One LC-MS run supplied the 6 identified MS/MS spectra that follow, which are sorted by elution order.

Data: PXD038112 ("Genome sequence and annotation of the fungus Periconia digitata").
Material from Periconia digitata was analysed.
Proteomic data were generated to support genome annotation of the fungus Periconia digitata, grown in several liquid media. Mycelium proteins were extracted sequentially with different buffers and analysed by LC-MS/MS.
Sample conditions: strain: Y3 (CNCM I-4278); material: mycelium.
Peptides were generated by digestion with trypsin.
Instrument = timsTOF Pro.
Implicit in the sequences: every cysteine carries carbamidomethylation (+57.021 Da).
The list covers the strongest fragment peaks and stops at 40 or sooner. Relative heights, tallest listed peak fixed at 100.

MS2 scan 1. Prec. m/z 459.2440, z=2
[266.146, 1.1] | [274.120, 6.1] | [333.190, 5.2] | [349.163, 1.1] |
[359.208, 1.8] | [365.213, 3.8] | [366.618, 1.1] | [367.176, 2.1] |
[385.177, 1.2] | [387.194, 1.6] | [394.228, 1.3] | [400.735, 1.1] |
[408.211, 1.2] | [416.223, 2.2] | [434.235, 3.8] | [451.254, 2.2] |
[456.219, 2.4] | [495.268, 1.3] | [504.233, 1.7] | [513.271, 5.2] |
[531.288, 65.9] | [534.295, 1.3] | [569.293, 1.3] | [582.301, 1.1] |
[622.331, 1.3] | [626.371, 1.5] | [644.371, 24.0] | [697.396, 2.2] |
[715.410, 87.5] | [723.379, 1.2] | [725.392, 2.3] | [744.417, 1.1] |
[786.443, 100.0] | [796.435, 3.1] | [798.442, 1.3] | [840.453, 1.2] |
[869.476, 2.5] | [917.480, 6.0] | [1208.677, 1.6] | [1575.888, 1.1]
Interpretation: MAALPTWK
Confidence in the match: very strong
Labelled peaks: 786.443 -> y7, 715.410 -> y6, 531.288 -> y4, 644.371 -> y5, 274.120 -> b3, 917.480 -> prec, 333.190 -> y2, 513.271 -> y4-H2O, 434.235 -> y3, 416.223 -> y3-H2O, 697.396 -> y6-H2O, 266.146 -> y4^2

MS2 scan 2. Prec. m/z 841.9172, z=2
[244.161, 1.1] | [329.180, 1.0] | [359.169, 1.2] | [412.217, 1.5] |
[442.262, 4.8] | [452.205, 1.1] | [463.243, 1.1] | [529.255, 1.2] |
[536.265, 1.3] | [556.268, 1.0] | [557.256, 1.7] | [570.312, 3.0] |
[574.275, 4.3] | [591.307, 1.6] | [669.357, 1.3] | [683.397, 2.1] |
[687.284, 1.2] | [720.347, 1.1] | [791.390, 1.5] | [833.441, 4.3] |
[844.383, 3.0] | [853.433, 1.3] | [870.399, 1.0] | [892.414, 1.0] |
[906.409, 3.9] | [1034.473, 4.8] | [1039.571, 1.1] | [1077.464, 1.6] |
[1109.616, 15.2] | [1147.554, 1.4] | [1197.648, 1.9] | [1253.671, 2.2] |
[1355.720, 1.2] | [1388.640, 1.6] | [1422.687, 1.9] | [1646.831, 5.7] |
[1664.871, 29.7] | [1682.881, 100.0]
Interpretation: LFSSTIQDAESTEVR
Confidence in the match: strong
Labelled peaks: 1034.473 -> y9, 574.275 -> y10^2, 906.409 -> y8, 1422.687 -> y13, 591.307 -> y5, 791.390 -> y7, 1147.554 -> y10, 536.265 -> b5, 720.347 -> y6

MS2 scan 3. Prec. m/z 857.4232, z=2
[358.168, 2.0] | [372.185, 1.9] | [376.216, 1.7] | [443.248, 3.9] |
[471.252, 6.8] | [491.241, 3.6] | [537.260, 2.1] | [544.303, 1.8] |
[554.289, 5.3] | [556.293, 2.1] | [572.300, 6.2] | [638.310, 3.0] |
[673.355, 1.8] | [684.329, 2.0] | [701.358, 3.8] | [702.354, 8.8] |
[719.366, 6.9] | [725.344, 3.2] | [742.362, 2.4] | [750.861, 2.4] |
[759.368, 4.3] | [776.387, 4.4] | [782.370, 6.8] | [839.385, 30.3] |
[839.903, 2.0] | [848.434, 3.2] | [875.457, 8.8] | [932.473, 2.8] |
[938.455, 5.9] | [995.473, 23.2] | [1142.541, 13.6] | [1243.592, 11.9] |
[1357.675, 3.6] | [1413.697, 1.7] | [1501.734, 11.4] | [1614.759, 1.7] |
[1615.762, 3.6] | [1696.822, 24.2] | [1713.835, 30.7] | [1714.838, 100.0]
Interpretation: VNSGLTFGVGGSFDTQK
Confidence in the match: very strong
Labelled peaks: 1713.835 -> prec, 839.385 -> y8, 995.473 -> y10, 1142.541 -> y11, 1243.592 -> y12, 875.457 -> b9, 719.366 -> b7, 471.252 -> b5, 782.370 -> y7, 572.300 -> b6, 938.455 -> y9, 554.289 -> b6-H2O, 776.387 -> b8, 759.368 -> b8-NH3, 701.358 -> b7-H2O, 491.241 -> y4, 725.344 -> y6, 638.310 -> y5, 932.473 -> b10, 750.861 -> y15^2, 742.362 -> y15-NH3^2, 358.168 -> b4, 372.185 -> internal NSGL, 544.303 -> a6, 1413.697 -> y14, 376.216 -> y3, 1614.759 -> y16

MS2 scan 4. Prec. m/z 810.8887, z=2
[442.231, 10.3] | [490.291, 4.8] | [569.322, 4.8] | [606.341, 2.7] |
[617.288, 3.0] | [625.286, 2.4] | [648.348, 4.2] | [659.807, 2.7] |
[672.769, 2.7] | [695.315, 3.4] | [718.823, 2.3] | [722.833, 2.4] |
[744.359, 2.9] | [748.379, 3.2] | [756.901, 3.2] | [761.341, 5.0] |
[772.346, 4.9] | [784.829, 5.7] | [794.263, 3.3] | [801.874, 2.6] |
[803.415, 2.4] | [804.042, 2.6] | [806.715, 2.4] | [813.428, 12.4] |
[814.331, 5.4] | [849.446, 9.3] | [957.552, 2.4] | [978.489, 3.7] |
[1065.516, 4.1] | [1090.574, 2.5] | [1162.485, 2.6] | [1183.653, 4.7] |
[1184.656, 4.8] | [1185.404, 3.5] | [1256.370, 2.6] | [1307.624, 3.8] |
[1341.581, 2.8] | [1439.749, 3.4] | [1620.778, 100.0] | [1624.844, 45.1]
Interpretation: ALEGGQSEPFDFPVK
Confidence in the match: strong
Labelled peaks: 1620.778 -> prec, 849.446 -> y7, 772.346 -> b8, 1065.516 -> y9, 1307.624 -> y12, 978.489 -> y8, 617.288 -> y11-NH3^2, 625.286 -> b7-H2O

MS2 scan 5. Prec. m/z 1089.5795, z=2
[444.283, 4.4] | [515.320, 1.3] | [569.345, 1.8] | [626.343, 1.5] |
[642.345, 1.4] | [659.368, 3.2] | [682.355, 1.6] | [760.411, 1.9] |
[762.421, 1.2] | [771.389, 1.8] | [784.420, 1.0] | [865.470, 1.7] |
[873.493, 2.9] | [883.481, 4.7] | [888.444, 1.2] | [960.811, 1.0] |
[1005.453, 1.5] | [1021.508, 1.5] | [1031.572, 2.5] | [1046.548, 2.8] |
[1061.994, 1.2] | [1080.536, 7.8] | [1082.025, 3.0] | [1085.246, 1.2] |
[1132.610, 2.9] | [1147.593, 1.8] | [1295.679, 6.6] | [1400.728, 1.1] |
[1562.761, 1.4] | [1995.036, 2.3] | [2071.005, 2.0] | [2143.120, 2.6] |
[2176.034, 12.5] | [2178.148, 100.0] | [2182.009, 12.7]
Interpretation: ALVVDQGSLYTGTITGSAPLSK
Confidence in the match: strong
Labelled peaks: 2178.148 -> prec, 1295.679 -> y13, 883.481 -> b9, 444.283 -> y4, 659.368 -> y7, 873.493 -> y9, 1132.610 -> y12, 1046.548 -> b10, 1031.572 -> y11, 760.411 -> y8, 1147.593 -> b11, 865.470 -> b9-H2O, 626.343 -> b6, 642.345 -> y7-NH3, 515.320 -> y5, 1400.728 -> b14-H2O

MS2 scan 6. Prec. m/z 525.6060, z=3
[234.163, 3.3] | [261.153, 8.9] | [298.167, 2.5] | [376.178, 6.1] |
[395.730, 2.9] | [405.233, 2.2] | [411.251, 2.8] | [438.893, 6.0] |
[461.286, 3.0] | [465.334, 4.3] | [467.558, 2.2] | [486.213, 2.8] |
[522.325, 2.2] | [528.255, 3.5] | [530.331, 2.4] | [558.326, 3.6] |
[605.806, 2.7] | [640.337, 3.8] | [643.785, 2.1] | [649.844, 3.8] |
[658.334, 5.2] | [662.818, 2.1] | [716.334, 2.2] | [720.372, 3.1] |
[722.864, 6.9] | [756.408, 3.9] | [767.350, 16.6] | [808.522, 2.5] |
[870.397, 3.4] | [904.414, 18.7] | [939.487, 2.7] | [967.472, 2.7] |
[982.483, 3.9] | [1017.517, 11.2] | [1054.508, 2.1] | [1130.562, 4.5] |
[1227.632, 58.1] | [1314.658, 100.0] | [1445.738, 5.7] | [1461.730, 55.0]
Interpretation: IFSPLLHYLDDNK
Confidence in the match: very strong
Labelled peaks: 1314.658 -> b11, 1227.632 -> y10, 1461.730 -> y12, 904.414 -> y7, 767.350 -> y6, 1017.517 -> y8, 261.153 -> y2, 722.864 -> y12-NH3^2, 376.178 -> y3, 438.893 -> y11^3, 1130.562 -> y9, 558.326 -> b5, 461.286 -> internal PLLH, 395.730 -> b7-H2O^2, 605.806 -> y10-NH3^2, 530.331 -> a5